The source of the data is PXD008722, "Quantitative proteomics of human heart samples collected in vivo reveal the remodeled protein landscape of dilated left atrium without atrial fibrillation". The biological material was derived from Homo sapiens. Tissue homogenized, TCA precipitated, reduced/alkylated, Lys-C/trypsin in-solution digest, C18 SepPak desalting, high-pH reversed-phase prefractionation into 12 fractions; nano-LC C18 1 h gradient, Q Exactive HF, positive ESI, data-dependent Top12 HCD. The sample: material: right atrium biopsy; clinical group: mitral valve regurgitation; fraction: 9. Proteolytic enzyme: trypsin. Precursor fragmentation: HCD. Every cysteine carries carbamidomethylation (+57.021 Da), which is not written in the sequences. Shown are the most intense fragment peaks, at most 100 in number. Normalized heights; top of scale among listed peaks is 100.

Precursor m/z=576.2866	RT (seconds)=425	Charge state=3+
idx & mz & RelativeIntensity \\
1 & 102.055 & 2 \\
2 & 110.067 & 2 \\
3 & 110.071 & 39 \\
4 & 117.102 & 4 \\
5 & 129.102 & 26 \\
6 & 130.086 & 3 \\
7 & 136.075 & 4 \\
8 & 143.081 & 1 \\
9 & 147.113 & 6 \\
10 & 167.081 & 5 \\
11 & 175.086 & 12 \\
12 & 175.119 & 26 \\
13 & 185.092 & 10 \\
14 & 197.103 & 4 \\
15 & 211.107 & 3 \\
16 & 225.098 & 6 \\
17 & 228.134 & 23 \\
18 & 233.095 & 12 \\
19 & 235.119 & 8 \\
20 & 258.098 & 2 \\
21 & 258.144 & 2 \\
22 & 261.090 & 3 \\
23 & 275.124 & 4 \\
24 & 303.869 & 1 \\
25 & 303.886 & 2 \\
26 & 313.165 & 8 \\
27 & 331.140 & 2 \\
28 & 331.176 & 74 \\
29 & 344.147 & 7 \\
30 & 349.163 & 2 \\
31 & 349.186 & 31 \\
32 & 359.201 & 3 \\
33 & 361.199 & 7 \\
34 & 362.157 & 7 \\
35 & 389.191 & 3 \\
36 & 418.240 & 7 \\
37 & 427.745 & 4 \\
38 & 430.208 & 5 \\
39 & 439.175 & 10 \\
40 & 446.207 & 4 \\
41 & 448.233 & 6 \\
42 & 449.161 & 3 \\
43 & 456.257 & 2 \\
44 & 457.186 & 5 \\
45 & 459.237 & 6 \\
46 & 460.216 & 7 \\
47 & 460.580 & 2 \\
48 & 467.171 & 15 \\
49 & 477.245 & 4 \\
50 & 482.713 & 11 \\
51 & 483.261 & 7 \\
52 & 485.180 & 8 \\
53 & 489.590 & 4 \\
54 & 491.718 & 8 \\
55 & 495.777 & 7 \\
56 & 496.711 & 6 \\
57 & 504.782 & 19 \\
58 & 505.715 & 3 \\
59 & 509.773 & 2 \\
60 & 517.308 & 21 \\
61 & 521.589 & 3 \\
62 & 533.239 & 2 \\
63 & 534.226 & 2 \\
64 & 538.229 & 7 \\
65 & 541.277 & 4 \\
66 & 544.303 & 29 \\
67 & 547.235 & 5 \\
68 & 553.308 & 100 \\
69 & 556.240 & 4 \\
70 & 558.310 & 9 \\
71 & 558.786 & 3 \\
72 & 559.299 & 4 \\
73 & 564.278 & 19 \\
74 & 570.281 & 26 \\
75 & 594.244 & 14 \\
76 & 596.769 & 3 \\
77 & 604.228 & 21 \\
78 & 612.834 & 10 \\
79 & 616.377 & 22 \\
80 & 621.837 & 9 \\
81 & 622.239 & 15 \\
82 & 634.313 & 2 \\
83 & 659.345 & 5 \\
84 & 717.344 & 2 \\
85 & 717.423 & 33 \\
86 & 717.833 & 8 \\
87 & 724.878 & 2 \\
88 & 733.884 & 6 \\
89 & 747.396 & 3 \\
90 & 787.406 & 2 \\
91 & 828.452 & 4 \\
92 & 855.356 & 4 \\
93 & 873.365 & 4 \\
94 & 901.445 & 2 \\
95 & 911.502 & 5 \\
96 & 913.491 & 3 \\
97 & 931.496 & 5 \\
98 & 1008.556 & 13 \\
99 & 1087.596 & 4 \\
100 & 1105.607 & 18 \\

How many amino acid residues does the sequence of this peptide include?
Peptide length = 15 residues.

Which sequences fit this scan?
EMSHHPPGHTVVKDR
Match confidence: firm, 99%

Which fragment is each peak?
{"102.055": "a1", "110.071": "imm(H)", "175.119": "y1", "197.103": "int(SH-CO)", "225.098": "int(SH)", "233.095": "a2", "235.119": "int(HP)", "261.090": "b2", "275.124": "int(HH)", "344.147": "int(SHH-H2O)", "362.157": "int(SHH)", "389.191": "int(HPPG)", "418.240": "y3", "427.745": "y7++", "456.257": "y8++", "457.186": "a4", "460.580": "y12+++", "467.171": "b4-H2O", "485.180": "b4", "489.590": "y13+++", "495.777": "y9-H2O++", "496.711": "b9-H2O++", "504.782": "y9++", "505.715": "b9++", "517.308": "y4", "544.303": "y10-H2O++", "547.235": "b10-H2O++", "553.308": "y10++", "556.240": "b10++", "570.281": "p-H2O+++", "594.244": "a5", "596.769": "b11-H2O++", "604.228": "b5-H2O", "612.834": "y11-H2O++", "616.377": "y5", "621.837": "y11++", "622.239": "b5", "717.423": "y6", "724.878": "y13-H2O++", "733.884": "y13++", "855.356": "b8-H2O", "873.365": "b8", "911.502": "y8", "1008.556": "y9", "1087.596": "y10-H2O", "1105.607": "y10"}